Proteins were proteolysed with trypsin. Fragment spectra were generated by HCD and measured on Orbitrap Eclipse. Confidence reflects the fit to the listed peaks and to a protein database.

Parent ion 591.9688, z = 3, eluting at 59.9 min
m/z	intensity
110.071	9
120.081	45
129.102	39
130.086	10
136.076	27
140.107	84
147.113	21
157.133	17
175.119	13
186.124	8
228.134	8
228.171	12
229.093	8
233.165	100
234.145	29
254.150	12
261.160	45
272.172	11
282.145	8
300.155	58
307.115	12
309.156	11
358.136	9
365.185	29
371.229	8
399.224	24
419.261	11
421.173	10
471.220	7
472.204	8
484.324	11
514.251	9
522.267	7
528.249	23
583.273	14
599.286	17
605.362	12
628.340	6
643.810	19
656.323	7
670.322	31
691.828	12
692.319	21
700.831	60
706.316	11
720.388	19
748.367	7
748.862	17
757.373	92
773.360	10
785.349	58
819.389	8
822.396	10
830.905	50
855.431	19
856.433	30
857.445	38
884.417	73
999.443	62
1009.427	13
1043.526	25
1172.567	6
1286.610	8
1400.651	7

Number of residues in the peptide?
Residue count: 15.

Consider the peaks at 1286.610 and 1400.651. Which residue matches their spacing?
Gap: 114.041 | Match: asparagine (N) | Residue mass: 114.043

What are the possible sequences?
IFINNEWHDSVSGKK
Estimated confidence: 99%

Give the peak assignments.
147.11: y1, 419.26: y4, 605.36: y6, 720.39: y7, 857.45: y8, 1043.53: y9, 522.27: y9(2+), 1172.57: y10, 1286.61: y11, 643.81: y11(2+), 1400.65: y12, 700.83: y12(2+), 757.37: y13(2+), 830.91: y14(2+), 261.16: b2, 129.10: y1-H2O, 130.09: y1-NH3, 691.83: y12-H2O(2+), 692.32: y12-NH3(2+), 748.37: y13-H2O(2+), 748.86: y13-NH3(2+), 822.40: y14-NH3(2+), 233.17: a2, 186.12: internal GK, 228.13: internal IN, 229.09: internal NN, 358.14: internal NNE, 471.22: internal INNE, 110.07: H immonium, 120.08: F immonium

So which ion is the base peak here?
What appears at m/z 233.165 is a2, namely the first 2 residues (IF), charge 1+, minus CO.

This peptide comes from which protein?
Aldehyde dehydrogenase 1A1 (ALDH1A1, P00352, Homo sapiens), residues 23 to 37.

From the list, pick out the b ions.
b2.

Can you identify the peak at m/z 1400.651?
The peak at m/z 1400.651 is y12: the last 12 residues (NNEWHDSVSGKK), charge 1+.